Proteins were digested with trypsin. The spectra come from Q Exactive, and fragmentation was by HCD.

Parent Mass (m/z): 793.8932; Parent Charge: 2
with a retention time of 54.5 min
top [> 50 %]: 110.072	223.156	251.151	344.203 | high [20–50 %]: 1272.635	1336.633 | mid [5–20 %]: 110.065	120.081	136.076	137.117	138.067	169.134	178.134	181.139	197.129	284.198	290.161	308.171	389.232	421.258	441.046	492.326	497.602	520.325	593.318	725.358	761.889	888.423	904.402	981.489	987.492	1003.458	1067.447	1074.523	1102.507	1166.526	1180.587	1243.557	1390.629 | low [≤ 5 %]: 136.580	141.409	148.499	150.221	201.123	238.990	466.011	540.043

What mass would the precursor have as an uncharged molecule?
That works out to 1585.772 Da: (m/z − 1.00728) × 2.

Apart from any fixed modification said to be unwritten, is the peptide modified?
Yes, list oxidation on M9 and a heavy SILAC label on R14.

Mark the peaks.
| m/z | ion |
|---|---|
| 110.072 | Imm-H |
| 136.076 | Imm-Y |
| 181.139 | y(1) |
| 223.156 | a(2) |
| 251.151 | b(2) |
| 284.198 | int(IGL) |
| 290.161 | b(3)-H2O |
| 308.171 | b(3) |
| 344.203 | y(2) |
| 421.258 | b(4) |
| 520.325 | b(5) |
| 725.358 | y(13)++ |
| 761.889 | precursor-CH4SO++ |
| 904.402 | y(8) |
| 1003.458 | y(9)-CH4SO |
| 1067.447 | y(9) |
| 1166.526 | y(10) |
| 1272.635 | y(12)-CH4SO |
| 1336.633 | y(12) |

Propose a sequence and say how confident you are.
* HIGLVYSGM[Oxidation]GPDYR[Label:13C(6)] | 0.99

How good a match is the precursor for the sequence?
Theory gives m/z 793.8900; the error is then +4.0 ppm.